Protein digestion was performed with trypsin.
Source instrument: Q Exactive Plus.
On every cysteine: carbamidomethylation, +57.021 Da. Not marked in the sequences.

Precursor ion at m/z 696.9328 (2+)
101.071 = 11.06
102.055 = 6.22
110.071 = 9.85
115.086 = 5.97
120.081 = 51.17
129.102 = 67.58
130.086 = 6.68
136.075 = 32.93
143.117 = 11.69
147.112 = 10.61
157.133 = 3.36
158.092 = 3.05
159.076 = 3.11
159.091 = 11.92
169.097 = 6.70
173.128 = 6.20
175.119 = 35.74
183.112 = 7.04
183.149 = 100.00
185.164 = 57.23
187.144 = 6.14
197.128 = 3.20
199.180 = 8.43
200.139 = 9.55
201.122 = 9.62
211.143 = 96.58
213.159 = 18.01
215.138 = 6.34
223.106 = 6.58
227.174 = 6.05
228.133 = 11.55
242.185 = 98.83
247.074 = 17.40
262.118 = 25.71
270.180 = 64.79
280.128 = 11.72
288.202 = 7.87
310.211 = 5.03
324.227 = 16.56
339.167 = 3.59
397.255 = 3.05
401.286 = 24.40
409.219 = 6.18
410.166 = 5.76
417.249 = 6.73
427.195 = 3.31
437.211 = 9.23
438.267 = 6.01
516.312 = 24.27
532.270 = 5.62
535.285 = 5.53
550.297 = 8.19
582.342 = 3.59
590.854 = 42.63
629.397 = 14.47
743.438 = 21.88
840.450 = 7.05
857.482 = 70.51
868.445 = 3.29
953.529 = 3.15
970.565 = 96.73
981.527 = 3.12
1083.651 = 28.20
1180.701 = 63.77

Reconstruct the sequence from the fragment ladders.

The precursor is at m/z 696.9328, its charge is 2+, and its neutral mass is 1391.851 Da.

We read the y series from the C-terminus, starting from water plus a proton (19.018):
y1 175.119: +156.101 = R
y2 288.202: +113.083 = L/I
y3 401.286: +113.084 = L/I
y4 516.312: +115.026 = D
y5 629.397: +113.085 = L/I
y6 743.438: +114.041 = N
y7 857.482: +114.044 = N
y8 970.565: +113.083 = L/I
y9 1083.651: +113.086 = L/I
y10 1180.701: +97.050 = P
Final y -> MH+: 212.16 = a gap that fits L/I + V (order open)

We read the b series from the N-terminus, starting from a proton (1.007):
b2 213.159: +212.152 = a gap that fits L/I + V (order open)
b3 310.211: +97.052 = P

These steps get as far as (212.152 Da)PLLNNLDLLR, leaving the gaps open. Any L could be I.

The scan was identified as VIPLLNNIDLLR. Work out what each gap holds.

Gap 212.152 -> VI (212.152)
The whole peptide comes to 1391.850 Da, against 1391.851 measured.

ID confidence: firm, 99%
Peaks accounted for: {"y1-NH3": 158.092, "y1": 175.119, "a2": 185.164, "b2": 213.159, "y2": 288.202, "b3": 310.211, "IPL internal": 324.227, "y3": 401.286, "PLLN internal": 438.267, "y4": 516.312, "y10-NH3^2+": 582.342, "y10^2+": 590.854, "y5": 629.397, "y6": 743.438, "y7-NH3": 840.450, "y7": 857.482, "y8": 970.565, "y9": 1083.651, "y10": 1180.701}